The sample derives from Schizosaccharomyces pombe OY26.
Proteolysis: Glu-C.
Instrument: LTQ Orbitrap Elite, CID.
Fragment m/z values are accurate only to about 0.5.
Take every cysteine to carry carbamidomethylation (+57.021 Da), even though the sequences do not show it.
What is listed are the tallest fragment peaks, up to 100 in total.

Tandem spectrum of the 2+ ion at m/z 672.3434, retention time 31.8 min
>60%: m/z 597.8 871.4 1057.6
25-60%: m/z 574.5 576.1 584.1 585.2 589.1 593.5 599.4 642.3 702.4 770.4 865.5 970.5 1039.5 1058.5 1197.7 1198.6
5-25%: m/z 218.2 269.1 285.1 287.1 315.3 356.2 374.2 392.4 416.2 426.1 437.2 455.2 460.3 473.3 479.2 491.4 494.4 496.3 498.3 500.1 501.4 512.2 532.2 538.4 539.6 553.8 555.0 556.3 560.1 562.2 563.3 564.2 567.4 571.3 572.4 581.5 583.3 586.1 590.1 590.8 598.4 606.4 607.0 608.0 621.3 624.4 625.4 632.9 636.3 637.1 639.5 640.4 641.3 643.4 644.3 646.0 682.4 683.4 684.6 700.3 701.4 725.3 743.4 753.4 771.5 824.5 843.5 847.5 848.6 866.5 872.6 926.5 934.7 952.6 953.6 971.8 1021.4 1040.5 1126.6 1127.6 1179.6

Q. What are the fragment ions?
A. 218.2 y_2 +AQ, 479.2 y_5 +SSS, 642.3 y_6 +Y, 770.4 y_7 +K, 871.4 y_8 +T, 970.5 y_9 +V, 1057.6 y_10 +S, 593.5 y_11 2+ +K, 473.3 b_5, 574.5 b_6 +T, 702.4 b_7 +K, 865.5 b_8 +Y, 952.6 b_9 +S, 1039.5 b_10 +S, 1126.6 b_11 +S, 1197.7 b_12 +A, 599.4 b_12 2+, 269.1 b_3-H2O, 356.2 b_4-H2O, 455.2 b_5-H2O, 556.3 b_6-H2O, 847.5 b_8-H2O, 1021.4 b_10-H2O, 1179.6 b_12-H2O, 287.1 b_3 or y_3-H2O, 643.4 y_6 isotope, 771.5 y_7 isotope, 848.6 b_8-H2O isotope, 866.5 b_8 isotope, 872.6 y_8 isotope, 953.6 b_9 isotope, 1058.5 y_10 isotope, 1127.6 b_11 isotope, 1198.6 b_12 isotope

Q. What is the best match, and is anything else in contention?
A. GTKSVTKYSSSAQ - very strong